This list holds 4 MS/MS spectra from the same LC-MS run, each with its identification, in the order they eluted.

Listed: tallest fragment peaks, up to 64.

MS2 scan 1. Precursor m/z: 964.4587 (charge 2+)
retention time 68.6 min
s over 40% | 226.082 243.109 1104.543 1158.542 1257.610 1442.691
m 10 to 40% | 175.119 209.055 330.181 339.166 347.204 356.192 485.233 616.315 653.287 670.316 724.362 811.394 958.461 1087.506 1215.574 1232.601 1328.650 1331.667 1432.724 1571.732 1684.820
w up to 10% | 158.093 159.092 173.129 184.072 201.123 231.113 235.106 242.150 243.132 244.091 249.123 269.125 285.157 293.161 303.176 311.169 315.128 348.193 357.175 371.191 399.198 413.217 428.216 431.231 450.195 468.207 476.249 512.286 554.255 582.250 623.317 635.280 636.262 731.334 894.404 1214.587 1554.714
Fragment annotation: 175.119 = y1, 347.204 = y3, 476.249 = y4, 623.317 = y5, 724.362 = y6, 811.394 = y7, 958.461 = y8, 1087.506 = y9, 1158.542 = y10, 1257.610 = y11, 1328.650 = y12, 1442.691 = y13, 1571.732 = y14, 1684.820 = y15, 243.109 = b2, 356.192 = b3, 485.233 = b4, 670.316 = b6, 158.093 = y1-NH3, 330.181 = y3-NH3, 1554.714 = y14-NH3, 226.082 = b2-NH3, 339.166 = b3-NH3, 468.207 = b4-NH3, 582.250 = b5-NH3, 653.287 = b6-NH3, 231.113 = int. TF-H2O, 235.106 = int. FS, 242.150 = int. QL, 243.132 = int. LE, 244.091 = int. EN, 249.123 = int. TF, 285.157 = int. NAV, 315.128 = int. ENA, 357.175 = int. LEN, 371.191 = int. QLE, 428.216 = int. LENA
Candidate sequences:
#1 NQLENAVAEFSTFETAR via the M+1 peak: 90%
PTMs: none; Chemical formula: C83H127N23O30; Monoisotopic mass: 1925.9119 Da

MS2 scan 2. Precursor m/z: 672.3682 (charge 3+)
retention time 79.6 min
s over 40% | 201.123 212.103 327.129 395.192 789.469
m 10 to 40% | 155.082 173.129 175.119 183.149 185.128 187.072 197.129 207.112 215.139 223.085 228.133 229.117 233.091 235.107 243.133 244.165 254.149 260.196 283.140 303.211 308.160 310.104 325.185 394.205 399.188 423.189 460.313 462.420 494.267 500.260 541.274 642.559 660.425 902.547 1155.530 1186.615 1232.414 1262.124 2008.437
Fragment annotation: 260.196 = y2, 460.313 = y4, 660.425 = y6, 789.469 = y7, 902.547 = y8, 212.103 = b2, 325.185 = b3, 308.160 = b3-NH3, 394.205 = b4-H2O, 395.192 = b4-NH3, 541.274 = b5-H2O, 327.129 = int. PND
Candidate sequences:
#1 NPLSFLNPNDIESISILK via the M+1 peak: 90%
PTMs: none; Chemical formula: C91H148N22O29; Monoisotopic mass: 2013.0783 Da

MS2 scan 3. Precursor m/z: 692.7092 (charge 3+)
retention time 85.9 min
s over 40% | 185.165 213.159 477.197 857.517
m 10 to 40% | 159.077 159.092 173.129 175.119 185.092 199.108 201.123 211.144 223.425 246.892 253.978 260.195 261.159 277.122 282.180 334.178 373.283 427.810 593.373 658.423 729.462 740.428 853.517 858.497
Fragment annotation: 260.195 = y2, 373.283 = y3, 593.373 = y5, 740.428 = y6, 853.517 = y7, 213.159 = b2, 282.180 = b3-H2O, 185.165 = a2, 334.178 = int. GYL, 477.197 = int. PTYD
Candidate sequences:
#1 VISYPTYDPSVIFGYLLK via the M+1 peak: 90%
PTMs: none; Chemical formula: C102H151N19O27; Monoisotopic mass: 2074.1027 Da

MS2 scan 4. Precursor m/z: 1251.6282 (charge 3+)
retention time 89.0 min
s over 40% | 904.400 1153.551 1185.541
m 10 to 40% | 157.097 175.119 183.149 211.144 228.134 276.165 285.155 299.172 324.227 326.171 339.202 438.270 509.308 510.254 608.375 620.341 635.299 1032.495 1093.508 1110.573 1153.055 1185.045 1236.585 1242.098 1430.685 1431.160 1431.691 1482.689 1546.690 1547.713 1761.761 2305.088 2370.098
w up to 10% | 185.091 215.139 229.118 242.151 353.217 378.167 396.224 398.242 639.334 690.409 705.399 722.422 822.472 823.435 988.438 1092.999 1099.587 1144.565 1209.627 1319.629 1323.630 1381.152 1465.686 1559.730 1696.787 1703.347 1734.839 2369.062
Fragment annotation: 175.119 = y1, 276.165 = y2, 635.299 = y5, 904.400 = y8, 1032.495 = y9, 1236.585 = y11, 1546.690 = y13, 1092.999 = y19++, 1185.045 = y21++, 157.097 = b2, 285.155 = b3, 608.375 = b6, 722.422 = b7, 1482.689 = y13-CH4SO, 1696.787 = y15-CH4SO, 2305.088 = y21-CH4SO, 1153.055 = y21-CH4SO++, 705.399 = b7-NH3, 299.172 = int. LNA, 324.227 = int. PLL, 326.171 = int. PLD, 339.202 = int. QPL, 378.167 = int. VDY, 398.242 = int. LNAV, 438.270 = int. VQPL, 509.308 = int. PLLNA, 510.254 = int. PSPLD, 639.334 = int. PLDVVD, 1093.508 = y19++ iso1, 1153.551 = y21-CH4SO++ iso1, 1185.541 = y21++ iso1
Candidate sequences:
#1 GVQPLLNAVVDYLPSPLDVVDYM[Oxidation]GFKPGDETETR via the M+2 peak: 90%
PTMs: oxidation on M23; Chemical formula: C168H260N40O55S; Monoisotopic mass: 3749.8498 Da

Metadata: Sample details: organism: marine metagenome; setting: surface seawater, about 6 m depth, South Pacific Ocean. enzyme=trypsin. Fragment spectra were generated by HCD and measured on Q Exactive HF.